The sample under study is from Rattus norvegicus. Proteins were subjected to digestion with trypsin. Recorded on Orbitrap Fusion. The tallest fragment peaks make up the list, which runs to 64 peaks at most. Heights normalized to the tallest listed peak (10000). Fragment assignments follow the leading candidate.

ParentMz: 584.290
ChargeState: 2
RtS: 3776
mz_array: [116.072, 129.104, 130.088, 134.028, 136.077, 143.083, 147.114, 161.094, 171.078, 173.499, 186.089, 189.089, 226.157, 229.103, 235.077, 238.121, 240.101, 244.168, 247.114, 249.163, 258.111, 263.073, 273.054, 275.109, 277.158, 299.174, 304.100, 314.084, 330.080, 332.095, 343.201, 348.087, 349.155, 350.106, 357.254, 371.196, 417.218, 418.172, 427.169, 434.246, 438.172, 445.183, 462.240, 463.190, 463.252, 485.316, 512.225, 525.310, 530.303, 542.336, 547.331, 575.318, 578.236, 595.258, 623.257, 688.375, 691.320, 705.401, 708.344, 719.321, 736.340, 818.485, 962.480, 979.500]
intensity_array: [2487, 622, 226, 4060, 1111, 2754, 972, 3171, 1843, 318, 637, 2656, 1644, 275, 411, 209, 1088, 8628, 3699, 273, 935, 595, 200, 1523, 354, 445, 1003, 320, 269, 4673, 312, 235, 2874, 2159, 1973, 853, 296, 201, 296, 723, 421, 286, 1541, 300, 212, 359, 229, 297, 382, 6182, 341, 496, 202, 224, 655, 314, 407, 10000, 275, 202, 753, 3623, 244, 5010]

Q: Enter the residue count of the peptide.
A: The peptide has 10 residues.

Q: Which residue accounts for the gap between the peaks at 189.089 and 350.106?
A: The gap amounts to 161.017; the matching residue is cysteine (C) with carboxymethylation at residue mass 161.015.

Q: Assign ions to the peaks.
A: 147.114 is y1 +K | 244.168 is y2 +P | 357.254 is y3 +L | 485.316 is y4 +Q | 542.336 is y5 +G | 705.401 is y6 +Y | 818.485 is y7 +L | 979.500 is y8 +C(+58.01) | 189.089 is b2 +ST | 350.106 is b3 +C(+58.01) | 463.190 is b4 +L | 129.104 is y1-18 | 130.088 is y1-17 | 226.157 is y2-18 | 525.310 is y5-17 | 688.375 is y6-17 | 962.480 is y8-17 | 171.078 is b2-18 | 332.095 is b3-18 | 445.183 is b4-18 | 161.094 is a2 | 186.089 is int(GQ) | 235.077 is int(TC(+58.01)-28) | 247.114 is int(C(+58.01)L-28) | 249.163 is int(LY-28) | 263.073 is int(TC(+58.01)) | 275.109 is int(C(+58.01)L) | 277.158 is int(LY) | 299.174 is int(GQL) | 349.155 is int(YGQ) | 438.172 is int(C(+58.01)LY) | 462.240 is int(LYGQ) | 136.077 is imm Y

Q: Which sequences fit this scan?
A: STC(+58.01)LYGQLPK
Confidence in the match: very strong